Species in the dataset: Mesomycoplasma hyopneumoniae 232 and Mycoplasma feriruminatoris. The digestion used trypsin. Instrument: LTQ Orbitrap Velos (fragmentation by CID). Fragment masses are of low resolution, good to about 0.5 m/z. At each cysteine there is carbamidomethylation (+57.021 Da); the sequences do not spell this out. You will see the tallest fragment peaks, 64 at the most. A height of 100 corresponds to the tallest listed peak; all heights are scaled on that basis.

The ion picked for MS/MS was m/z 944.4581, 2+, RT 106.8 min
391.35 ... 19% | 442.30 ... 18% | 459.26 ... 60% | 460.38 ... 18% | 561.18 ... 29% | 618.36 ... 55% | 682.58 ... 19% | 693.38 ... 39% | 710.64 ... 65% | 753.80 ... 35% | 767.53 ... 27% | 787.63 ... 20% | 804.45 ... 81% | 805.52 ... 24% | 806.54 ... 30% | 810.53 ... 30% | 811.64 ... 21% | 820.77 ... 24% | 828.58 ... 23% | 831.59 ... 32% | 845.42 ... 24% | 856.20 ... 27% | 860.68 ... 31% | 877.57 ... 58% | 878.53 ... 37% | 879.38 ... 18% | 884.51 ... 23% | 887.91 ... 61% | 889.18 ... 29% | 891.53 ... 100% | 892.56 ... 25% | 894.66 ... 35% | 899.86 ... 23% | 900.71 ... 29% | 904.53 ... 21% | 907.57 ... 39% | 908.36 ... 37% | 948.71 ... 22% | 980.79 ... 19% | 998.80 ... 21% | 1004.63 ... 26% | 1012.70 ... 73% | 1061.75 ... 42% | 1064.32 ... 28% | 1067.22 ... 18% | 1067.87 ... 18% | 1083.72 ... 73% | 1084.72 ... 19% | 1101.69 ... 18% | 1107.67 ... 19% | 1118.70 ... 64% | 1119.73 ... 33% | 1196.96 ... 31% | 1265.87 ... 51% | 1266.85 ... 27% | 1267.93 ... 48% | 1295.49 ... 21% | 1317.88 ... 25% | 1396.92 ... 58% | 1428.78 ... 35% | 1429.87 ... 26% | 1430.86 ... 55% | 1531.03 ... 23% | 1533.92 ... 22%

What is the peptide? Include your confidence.
NPFTYFNLSWGGIESR (99%)

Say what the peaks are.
[(891.53, "y8"), (804.45, "y7"), (1118.70, "y10"), (618.36, "y6"), (1265.87, "y11"), (1428.78, "y12"), (1119.73, "y10 M+1"), (1266.85, "y11 M+1"), (1004.63, "y9"), (1429.87, "y12 M+1"), (892.56, "y8 M+1"), (805.52, "y7 M+1"), (884.51, "b7"), (391.35, "y3"), (1101.69, "y10-NH3"), (442.30, "b4-H2O")]

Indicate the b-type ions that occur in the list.
b7.

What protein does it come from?
DUF31 domain-containing protein (mhp367, Q600T7, Mesomycoplasma hyopneumoniae), residues 170 to 185.

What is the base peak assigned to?
The ion observed at m/z 891.53 is y8. It represents the last 8 residues (SWGGIESR), charge 1+.

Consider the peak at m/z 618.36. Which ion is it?
m/z 618.36, ion y6, the last 6 residues (GGIESR), charge 1+.